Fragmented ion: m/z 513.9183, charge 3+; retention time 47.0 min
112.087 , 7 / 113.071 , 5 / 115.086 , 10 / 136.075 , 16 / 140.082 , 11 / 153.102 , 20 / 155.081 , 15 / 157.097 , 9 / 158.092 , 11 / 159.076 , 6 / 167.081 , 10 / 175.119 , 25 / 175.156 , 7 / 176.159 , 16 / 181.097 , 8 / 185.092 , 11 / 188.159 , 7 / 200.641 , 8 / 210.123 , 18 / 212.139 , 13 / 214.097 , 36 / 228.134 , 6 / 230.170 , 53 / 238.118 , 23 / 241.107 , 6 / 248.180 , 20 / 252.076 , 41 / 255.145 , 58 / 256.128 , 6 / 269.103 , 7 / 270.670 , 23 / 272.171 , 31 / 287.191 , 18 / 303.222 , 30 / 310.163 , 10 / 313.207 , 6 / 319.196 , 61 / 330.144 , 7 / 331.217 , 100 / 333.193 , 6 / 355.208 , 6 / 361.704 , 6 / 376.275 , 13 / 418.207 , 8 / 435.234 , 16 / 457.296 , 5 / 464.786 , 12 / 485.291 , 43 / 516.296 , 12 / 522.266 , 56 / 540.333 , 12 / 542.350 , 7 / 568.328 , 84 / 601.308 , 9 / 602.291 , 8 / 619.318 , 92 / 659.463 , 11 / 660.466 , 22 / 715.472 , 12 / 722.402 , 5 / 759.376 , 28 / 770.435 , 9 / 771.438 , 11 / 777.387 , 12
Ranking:
- [TMT6plex]-TPGT[Phospho]PGTPSYPR	0.98
PTMs: a TMT 6/10/11-plex tag on the N-terminus and phosphorylation on T4
Chemical formula: C62[13C]4H104N16[15N]O23P
Monoisotopic mass: 1538.7333 Da
Explained intensity: 61%
Bond coverage: 8 of 11
Order not shown by the fragments: P2-G3, T4-P5, G6-T7
Peak identities: 112.087 [immonium R-17], 136.075 [immonium Y], 155.081 [internal PG], 157.097 [internal PS-28], 158.092 [y1-17], 159.076 [internal GT], 167.081 [internal PS-18], 175.119 [y1], 185.092 [internal PS], 230.170 [intact tag], 238.118 [internal PGT-18], 255.145 [y2-17], 256.128 [internal PGT], 272.171 [y2], 303.222 [a1], 310.163 [y5^2], 331.217 [b1], 418.207 [y3-17], 435.234 [y3], 457.296 [a3], 485.291 [b3], 522.266 [y4], 568.328 [b4-98], 601.308 [y5-18], 602.291 [y5-17], 619.318 [y5], 722.402 [b6-98], 759.376 [y7-18], 777.387 [y7]

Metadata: Taxon: Homo sapiens. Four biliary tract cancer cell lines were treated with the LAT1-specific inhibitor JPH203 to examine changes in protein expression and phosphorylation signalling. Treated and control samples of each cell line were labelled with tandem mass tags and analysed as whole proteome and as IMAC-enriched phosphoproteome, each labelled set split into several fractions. Experimental condition: strain: KKU-100; material: biliary tract cancer cells; extract: IMAC phosphopeptide enrichment. enzyme=trypsin. Acquired on Q Exactive.